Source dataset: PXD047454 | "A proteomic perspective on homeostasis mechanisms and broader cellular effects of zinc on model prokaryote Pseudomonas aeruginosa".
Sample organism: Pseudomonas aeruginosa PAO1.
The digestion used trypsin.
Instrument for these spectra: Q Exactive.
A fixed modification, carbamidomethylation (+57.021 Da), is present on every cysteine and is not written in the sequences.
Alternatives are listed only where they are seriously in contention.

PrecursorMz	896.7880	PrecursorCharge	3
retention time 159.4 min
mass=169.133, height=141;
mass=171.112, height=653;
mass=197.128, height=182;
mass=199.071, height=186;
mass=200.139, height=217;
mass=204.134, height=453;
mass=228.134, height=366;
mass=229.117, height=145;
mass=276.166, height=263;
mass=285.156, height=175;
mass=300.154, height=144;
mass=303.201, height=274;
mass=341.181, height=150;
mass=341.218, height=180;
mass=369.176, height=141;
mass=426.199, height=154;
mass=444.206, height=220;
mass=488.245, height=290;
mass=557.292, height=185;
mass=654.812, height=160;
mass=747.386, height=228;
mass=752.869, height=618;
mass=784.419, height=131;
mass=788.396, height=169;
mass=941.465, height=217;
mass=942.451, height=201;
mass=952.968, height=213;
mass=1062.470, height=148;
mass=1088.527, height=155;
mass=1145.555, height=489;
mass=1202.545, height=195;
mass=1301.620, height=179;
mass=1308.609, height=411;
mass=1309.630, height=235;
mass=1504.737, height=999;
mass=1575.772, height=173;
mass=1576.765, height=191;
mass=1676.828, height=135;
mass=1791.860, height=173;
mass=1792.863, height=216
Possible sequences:
- AVESGINLIDTAPVYGFGHSEEVVGK | almost certain
Chemical formula: C120H186N30O40 | Monoisotopic mass: 2687.3443 Da | Matched intensity: 82% | Backbone bonds with an ion: 16 of 25 | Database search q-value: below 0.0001 | Species: Pseudomonas aeruginosa | Measured neutral mass: 2687.342 Da
Peaks accounted for:
  1504.737 y14
  171.112 b2
  752.869 y14++
  1145.555 y11
  204.134 y2
  1308.609 y12
  228.134 int. IN
  303.201 y3
  747.386 y7
  444.206 b5
  200.139 int. IN-CO
  941.465 y9
  1792.863 y17 M+1
  952.968 y18++
  1576.765 y15 M+1
  557.292 b6
  197.128 int. PV
  341.218 int. INL
  285.156 int. GIN
  1575.772 y15
  1791.860 y17
  788.396 y15++
  654.812 y12++
  1088.527 y10
  426.199 b5-H2O
  229.117 int. VE
  300.154 b3
  369.176 b4-H2O
  169.133 int. PV-CO
  1676.828 y16
  784.419 b8